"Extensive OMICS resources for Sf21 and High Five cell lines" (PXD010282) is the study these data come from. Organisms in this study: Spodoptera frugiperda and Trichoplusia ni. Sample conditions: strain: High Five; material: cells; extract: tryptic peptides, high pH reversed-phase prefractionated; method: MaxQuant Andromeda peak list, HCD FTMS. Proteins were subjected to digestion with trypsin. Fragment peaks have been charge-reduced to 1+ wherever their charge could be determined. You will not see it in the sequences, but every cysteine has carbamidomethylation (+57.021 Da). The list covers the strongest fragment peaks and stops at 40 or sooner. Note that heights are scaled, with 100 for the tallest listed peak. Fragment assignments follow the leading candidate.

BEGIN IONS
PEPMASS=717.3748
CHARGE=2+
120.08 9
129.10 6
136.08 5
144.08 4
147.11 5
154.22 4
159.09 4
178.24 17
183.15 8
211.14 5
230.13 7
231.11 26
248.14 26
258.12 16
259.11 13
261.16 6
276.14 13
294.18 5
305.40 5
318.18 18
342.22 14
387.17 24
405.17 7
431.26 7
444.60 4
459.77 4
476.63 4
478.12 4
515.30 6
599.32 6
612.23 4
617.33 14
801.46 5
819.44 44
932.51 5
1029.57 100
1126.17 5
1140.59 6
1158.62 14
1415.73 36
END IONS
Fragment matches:
120.08: imm. F
129.10: y1-H2O
147.11: y1
159.09: imm. W
183.15: int(PL-CO)
211.14: int(PL)
248.14: a2
258.12: b2-H2O
259.11: b2-NH3
261.16: y2
276.14: b2
318.18: y3
387.17: b3-H2O
405.17: b3
431.26: y4
515.30: y9 2+
599.32: int(PLTTW)
617.33: y5
819.44: y7
932.51: y8
1029.57: y9
1140.59: y10-H2O
1158.62: y10
Putative IDs:
  QFEPLTTWLGNK (99%)
Modified residues: none
Formula: C67H100N16O19
Precursor mass error: -0.0 ppm
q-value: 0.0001
Measured neutral mass: 1432.735 Da
Order taken from the database: Q1-F2